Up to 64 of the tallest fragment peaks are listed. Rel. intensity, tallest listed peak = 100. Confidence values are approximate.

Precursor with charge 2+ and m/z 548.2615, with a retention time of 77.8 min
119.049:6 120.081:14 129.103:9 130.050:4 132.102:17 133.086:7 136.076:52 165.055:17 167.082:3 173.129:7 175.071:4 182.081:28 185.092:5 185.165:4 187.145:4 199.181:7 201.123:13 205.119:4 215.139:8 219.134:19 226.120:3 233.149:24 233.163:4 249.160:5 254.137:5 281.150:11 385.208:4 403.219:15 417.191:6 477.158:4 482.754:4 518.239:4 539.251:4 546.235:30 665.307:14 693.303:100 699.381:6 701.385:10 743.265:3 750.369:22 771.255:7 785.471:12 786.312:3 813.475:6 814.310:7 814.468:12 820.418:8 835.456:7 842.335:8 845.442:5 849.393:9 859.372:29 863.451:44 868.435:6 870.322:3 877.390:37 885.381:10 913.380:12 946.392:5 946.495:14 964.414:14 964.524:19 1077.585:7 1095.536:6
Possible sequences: {"REMEFPSSL": "confident"}
PTMs: none | Elemental formula: C47H74N12O16S | Precursor error: +1.6 ppm | Bonds covered: 5 of 8 | From protein: 3'-5' RNA helicase YTHDC2 (YTHDC2, Q9H6S0) | Position in protein: 62-70 | Protein's organism: Homo sapiens | Measured neutral mass: 1094.508 Da | Order not shown by the fragments: R1-M3, P6-S7
Marked peaks:
132.102  y1
219.134  y2
403.219  y4
417.191  b3
546.235  b4
693.303  b5
877.390  b7
964.414  b8
201.123  y2-H2O
385.208  y4-H2O
859.372  b7-H2O
518.239  a4
665.307  a5
849.393  a7
539.251  precursor-H2O²⁺
120.081  F immonium

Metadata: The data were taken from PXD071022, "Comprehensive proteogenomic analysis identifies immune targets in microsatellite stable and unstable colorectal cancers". Organism: Homo sapiens. Conditions of this sample: material: primary tumor tissue (large intestine); clinical group: mucinous adenocarcinoma; extract: HLA class I peptides (W6/32 immunoprecipitation). Prep note: protease digestion skipped. Which instrument? Orbitrap Ascend.